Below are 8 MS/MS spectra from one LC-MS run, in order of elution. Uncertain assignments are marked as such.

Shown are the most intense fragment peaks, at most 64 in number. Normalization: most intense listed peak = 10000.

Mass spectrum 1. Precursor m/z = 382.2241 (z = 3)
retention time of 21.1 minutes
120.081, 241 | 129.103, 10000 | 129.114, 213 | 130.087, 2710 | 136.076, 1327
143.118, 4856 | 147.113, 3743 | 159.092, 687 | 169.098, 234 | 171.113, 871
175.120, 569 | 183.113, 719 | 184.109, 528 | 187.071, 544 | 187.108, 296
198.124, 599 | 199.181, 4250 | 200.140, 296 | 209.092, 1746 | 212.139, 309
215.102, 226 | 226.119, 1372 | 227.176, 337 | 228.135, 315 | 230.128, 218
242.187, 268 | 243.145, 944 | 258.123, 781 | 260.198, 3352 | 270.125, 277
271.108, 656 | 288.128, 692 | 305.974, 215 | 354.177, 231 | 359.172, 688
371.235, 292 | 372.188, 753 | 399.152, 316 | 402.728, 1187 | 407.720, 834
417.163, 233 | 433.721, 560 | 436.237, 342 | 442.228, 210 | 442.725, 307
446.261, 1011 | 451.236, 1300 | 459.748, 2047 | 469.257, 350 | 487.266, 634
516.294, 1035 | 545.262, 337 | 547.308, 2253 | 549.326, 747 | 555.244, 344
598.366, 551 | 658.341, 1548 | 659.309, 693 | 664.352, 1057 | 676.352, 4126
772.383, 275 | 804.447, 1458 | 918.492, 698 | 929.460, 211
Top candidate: LINKETGEIK
Est. probability: 0.99
Share of listed intensity explained: 63%
Cleavages seen: 8 of 9
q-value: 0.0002
Protein match: DNA-directed RNA polymerase subunit beta (rpoB, Q18CF1)
Organism: Clostridioides difficile
Peak identities: {"y1-H2O": 129.103, "a2": 199.181, "y6": 676.352, "y1": 147.113, "y2": 260.198, "y1-NH3": 130.087, "y5": 547.308, "y8++": 459.748, "y6-H2O": 658.341, "y7": 804.447, "y8-NH3++": 451.236, "y7++": 402.728, "y9++": 516.294, "y4": 446.261, "int NK": 243.145, "int NKE": 372.188, "y8": 918.492, "int GE": 187.071, "b2": 227.176, "int IN": 228.135, "int IN-CO": 200.140, "y2-H2O": 242.187, "int ETGE": 417.163, "int NKE-H2O": 354.177}

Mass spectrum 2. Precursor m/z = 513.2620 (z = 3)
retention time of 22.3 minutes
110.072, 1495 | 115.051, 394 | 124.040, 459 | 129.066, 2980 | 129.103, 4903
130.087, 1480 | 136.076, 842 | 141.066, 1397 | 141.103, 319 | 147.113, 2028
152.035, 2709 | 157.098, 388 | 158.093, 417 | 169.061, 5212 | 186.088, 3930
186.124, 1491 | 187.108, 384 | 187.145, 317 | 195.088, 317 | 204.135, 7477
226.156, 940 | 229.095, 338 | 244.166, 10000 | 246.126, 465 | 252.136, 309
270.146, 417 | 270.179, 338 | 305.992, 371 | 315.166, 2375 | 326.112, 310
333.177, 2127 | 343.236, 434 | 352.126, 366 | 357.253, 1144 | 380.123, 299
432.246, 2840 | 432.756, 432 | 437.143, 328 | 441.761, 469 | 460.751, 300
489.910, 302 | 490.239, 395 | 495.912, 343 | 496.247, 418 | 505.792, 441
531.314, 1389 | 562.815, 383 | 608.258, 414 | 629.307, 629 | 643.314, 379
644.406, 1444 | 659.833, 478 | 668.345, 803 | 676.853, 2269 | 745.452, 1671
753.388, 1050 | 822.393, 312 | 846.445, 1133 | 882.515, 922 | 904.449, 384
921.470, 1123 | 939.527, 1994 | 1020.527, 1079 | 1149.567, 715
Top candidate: GQGGNNAGHTLVVEGK
Est. probability: 0.99
Share of listed intensity explained: 62%
Cleavages seen: 12 of 15
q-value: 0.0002
Protein match: Adenylosuccinate synthetase (purA, Q181Q7)
Organism: Clostridioides difficile
Peak identities: {"y2": 204.135, "b2-NH3": 169.061, "y1-H2O": 129.103, "b2": 186.088, "int AG": 129.066, "y4": 432.246, "y3-H2O": 315.166, "y14++": 676.853, "y3": 333.177, "y1": 147.113, "y9": 939.527, "y7": 745.452, "imm. H": 110.072, "y2-H2O": 186.124, "y1-NH3": 130.087, "y6": 644.406, "y5": 531.314, "y8": 882.515, "y14-NH3++": 668.345, "y8++": 441.761, "y10++": 505.792, "y8-H2O++": 432.756, "a2": 158.093, "int GG": 115.051, "y2-NH3": 187.108, "y11++": 562.815, "int NN": 229.095, "int GH": 195.088}

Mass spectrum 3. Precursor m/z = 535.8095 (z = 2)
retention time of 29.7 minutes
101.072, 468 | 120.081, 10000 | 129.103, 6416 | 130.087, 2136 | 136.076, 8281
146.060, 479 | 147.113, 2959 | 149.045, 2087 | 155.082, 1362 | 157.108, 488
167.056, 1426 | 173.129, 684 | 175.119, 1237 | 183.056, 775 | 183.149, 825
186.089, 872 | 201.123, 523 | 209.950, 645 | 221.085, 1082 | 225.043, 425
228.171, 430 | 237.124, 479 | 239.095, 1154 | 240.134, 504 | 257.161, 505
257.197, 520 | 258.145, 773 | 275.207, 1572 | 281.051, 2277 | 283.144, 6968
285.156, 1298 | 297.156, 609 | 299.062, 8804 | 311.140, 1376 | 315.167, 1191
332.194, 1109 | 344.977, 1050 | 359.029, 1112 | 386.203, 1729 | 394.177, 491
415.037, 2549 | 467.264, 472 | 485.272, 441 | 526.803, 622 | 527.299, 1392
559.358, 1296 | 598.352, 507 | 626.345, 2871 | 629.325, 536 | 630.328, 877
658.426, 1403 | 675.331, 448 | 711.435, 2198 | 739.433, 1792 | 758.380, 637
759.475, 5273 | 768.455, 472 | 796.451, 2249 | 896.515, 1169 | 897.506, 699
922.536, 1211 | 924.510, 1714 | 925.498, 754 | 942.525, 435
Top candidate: RPLMGAIGQK
Est. probability: 0.90
Share of listed intensity explained: 28%
Cleavages seen: 4 of 9
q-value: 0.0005
Protein match: UDP-N-acetylmuramoyl-L-alanyl-D-glutamate--2,6-diaminopimelate ligase (murE, Q182Z8)
Organism: Clostridioides difficile
Peak identities: {"y1-H2O": 129.103, "y1": 147.113, "b6": 626.345, "b8": 796.451, "a7": 711.435, "y1-NH3": 130.087, "b7": 739.433, "b9": 924.510, "precursor-NH3++": 527.299, "y3-NH3": 315.167, "a9": 896.515, "y3": 332.194, "y2-NH3": 258.145, "precursor-H2O++": 526.803, "a6": 598.352, "y2-H2O": 257.161, "a8": 768.455, "imm. Q": 101.072}

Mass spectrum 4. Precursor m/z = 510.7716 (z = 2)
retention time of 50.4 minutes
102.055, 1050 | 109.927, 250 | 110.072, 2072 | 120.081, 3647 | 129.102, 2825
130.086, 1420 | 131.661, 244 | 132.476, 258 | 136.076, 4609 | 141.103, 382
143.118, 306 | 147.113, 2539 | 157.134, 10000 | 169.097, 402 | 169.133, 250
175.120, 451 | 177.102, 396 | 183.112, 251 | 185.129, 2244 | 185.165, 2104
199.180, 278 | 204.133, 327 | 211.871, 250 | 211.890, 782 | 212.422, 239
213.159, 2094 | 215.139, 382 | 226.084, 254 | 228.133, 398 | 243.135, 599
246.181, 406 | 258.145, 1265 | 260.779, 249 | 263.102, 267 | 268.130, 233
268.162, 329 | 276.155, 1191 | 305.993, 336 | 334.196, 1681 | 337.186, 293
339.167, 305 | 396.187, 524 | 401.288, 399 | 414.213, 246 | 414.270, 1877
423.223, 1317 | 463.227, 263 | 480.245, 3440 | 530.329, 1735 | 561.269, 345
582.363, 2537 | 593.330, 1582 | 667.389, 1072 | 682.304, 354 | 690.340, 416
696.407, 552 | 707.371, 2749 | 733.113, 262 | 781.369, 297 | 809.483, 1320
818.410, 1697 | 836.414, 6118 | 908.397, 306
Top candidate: ALENLGFEK
Est. probability: 0.99
Share of listed intensity explained: 58%
Cleavages seen: 7 of 8
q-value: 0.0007
Protein match: Ribonucleoside-diphosphate reductase subunit beta (nrdF, Q184I6)
Organism: Clostridioides difficile
Peak identities: {"a2": 157.134, "y7": 836.414, "imm. F": 120.081, "y4": 480.245, "y1-H2O": 129.102, "y6": 707.371, "y1": 147.113, "b2": 185.129, "y7-H2O": 818.410, "y5": 593.330, "y1-NH3": 130.086, "y3": 423.223, "y2-H2O": 258.145, "y2": 276.155, "imm. E": 102.055, "int LE": 243.135, "y6-NH3": 690.340, "int NL": 228.133, "int LE-CO": 215.139}
Probable second peptide in the scan: VLLNPAPAVK (2+), giving b2 213.159, y2 246.181, y4 414.270, y6 582.363, y7 696.407, y8 809.483

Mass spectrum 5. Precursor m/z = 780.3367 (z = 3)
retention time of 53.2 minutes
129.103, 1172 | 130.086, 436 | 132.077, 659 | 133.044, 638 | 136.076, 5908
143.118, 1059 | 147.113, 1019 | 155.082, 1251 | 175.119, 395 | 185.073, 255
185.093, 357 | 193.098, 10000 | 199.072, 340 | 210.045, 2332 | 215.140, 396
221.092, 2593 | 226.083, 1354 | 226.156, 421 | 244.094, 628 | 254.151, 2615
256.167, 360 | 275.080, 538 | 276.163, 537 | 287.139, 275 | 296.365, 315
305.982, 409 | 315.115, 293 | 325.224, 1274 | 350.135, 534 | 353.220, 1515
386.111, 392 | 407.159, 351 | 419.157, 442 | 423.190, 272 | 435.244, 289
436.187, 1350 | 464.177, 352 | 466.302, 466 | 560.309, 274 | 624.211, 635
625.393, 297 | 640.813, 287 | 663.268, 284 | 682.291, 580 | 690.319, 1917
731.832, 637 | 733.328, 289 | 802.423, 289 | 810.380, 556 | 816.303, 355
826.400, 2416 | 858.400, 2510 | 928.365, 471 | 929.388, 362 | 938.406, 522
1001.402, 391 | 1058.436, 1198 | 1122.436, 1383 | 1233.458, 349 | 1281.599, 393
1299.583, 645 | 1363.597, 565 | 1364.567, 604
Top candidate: GYENC[Carbamidomethyl]PGVVLQGHMDM[Oxidation]VC[Carbamidomethyl]EK
Est. probability: 0.65
Other contenders: GYENC[Carbamidomethyl]PGVVLQGHM[Oxidation]DMVC[Carbamidomethyl]EK (prob. 0.35)
Protein match: Cytosol non-specific dipeptidase (pepD, Q189Q4)
Organism: Clostridioides difficile
Peak identities for the first candidate: {"a2": 193.098, "imm. Y": 136.076, "int PGV": 254.151, "b2": 221.092, "y15++": 858.400, "y15-CH4SO++": 826.400, "int PGVV": 353.220, "y9": 1122.436, "int EN-H2O": 226.083, "y3": 436.187, "int PG": 155.082, "y9-CH4SO": 1058.436, "y1-H2O": 129.103, "y1": 147.113, "y11-CH4SO": 1299.583, "imm. C(cam)": 133.044, "y12++": 731.832, "b5": 624.211, "int EN": 244.094, "y5": 682.291, "y11": 1363.597, "int NC[Carbamidomethyl]": 275.080, "b3": 350.135, "y16++": 938.406, "y7": 928.365, "int PGVVL": 466.302, "y3-NH3": 419.157, "y1-NH3": 130.086, "int GVV": 256.167, "b4": 464.177, "int YEN": 407.159, "y10-NH3": 1233.458, "int C[Carbamidomethyl]PG": 315.115}

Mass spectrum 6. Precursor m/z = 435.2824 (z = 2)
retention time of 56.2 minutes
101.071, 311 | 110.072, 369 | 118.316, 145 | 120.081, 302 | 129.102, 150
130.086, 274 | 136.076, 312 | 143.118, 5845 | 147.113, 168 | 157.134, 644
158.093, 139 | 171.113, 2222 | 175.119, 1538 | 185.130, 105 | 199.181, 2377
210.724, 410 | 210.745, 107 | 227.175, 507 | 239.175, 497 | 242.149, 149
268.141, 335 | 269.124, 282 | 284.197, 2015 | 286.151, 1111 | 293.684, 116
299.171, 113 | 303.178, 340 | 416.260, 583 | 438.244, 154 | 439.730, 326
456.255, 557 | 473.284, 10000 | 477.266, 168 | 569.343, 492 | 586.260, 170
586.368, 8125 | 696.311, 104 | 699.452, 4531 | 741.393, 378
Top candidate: GIIIGIQR
Est. probability: 0.99
Share of listed intensity explained: 88%
Cleavages seen: 6 of 7
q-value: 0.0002
Protein match: Elongation factor G (EF-G) (fusA1, Q18CA6)
Organism: Clostridioides difficile
Peak identities: {"y4": 473.284, "y5": 586.368, "a2": 143.118, "y6": 699.452, "int II-CO": 199.181, "b2": 171.113, "b3": 284.197, "y1": 175.119, "y2-NH3": 286.151, "y3": 416.260, "y4-NH3": 456.255, "int II": 227.175, "y5-NH3": 569.343, "y2": 303.178, "imm. Q": 101.071, "int IQ": 242.149, "y1-NH3": 158.093, "y5++": 293.684, "int GIQ": 299.171}

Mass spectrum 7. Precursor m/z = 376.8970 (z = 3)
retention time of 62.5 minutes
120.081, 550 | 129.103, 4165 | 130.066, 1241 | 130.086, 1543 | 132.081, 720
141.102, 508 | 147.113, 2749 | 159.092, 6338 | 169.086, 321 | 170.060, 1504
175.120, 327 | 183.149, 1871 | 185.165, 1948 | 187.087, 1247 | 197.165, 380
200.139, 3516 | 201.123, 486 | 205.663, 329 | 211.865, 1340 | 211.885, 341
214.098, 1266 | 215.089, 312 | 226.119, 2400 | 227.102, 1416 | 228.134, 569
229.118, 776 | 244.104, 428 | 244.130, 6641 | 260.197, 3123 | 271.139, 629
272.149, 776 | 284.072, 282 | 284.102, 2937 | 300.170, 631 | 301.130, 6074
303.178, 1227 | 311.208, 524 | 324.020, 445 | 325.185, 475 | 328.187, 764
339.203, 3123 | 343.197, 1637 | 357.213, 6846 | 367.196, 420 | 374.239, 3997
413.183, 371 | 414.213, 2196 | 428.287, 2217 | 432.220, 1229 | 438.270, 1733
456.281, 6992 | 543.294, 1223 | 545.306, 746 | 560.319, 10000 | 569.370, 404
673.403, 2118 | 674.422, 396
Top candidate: KDLVIWNIK
Est. probability: 0.99
Share of listed intensity explained: 76%
Cleavages seen: 7 of 8
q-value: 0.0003
Protein match: ATPase (CD630_22490, Q185C3)
Organism: Clostridioides difficile
Peak identities: {"y4": 560.319, "b4": 456.281, "b3": 357.213, "b2": 244.130, "imm. W": 159.092, "int WN": 301.130, "y1-H2O": 129.103, "y3": 374.239, "int NI-CO": 200.139, "y2": 260.197, "b3-H2O": 339.203, "y1": 147.113, "b2-H2O": 226.119, "a4": 428.287, "int IWN": 414.213, "y5": 673.403, "b4-H2O": 438.270, "y1-NH3": 130.086, "b2-NH3": 227.102, "y4-NH3": 543.294, "int DL": 229.118, "y4-NH3++": 272.149, "int DLV": 328.187, "int IW": 300.170, "int NI": 228.134, "int DL-CO": 201.123, "b5": 569.370}

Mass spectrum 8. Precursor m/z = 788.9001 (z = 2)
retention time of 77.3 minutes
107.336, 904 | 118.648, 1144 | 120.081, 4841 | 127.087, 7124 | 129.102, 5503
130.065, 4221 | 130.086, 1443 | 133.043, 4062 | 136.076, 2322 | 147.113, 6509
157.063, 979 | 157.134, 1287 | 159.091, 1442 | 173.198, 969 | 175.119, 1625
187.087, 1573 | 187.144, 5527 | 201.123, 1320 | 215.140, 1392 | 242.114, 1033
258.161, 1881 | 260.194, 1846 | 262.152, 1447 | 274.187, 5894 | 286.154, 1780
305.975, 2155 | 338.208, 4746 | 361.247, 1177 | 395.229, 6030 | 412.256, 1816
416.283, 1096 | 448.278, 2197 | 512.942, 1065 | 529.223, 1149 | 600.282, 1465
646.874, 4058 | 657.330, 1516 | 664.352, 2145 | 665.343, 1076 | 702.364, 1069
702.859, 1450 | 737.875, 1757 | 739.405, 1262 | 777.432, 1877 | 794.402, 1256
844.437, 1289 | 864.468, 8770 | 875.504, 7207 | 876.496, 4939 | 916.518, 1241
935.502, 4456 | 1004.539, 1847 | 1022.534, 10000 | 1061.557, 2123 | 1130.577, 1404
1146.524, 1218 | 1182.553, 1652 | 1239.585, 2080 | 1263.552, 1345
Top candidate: [Gln->pyro-Glu]-QIIGC[Carbamidomethyl]SASLTDSTIK
Est. probability: 0.99
Share of listed intensity explained: 41%
Cleavages seen: 11 of 14
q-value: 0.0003
Protein match: ATP-dependent RNA helicase (CD630_21060, Q188H5)
Organism: Clostridioides difficile
Peak identities: {"y10": 1022.534, "y8": 864.468, "y1": 147.113, "b4": 395.229, "y1-H2O": 129.102, "b3": 338.208, "y9": 935.502, "imm. C(cam)": 133.043, "y4": 448.278, "y6": 664.352, "y12": 1239.585, "y7": 777.432, "y2": 260.194, "y11": 1182.553, "y1-NH3": 130.086, "y3": 361.247}

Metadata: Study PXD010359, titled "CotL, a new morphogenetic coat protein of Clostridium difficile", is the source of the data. The sample analysed here came from Clostridioides difficile 630. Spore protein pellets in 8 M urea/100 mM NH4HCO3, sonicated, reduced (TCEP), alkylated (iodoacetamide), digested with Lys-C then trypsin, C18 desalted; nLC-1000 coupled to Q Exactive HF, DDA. Experimental condition: strain: 630; material: spores; extract: total spore proteins, urea 8 M. Enzyme: trypsin. Peptides were fragmented with HCD and the spectra were recorded on Q Exactive HF.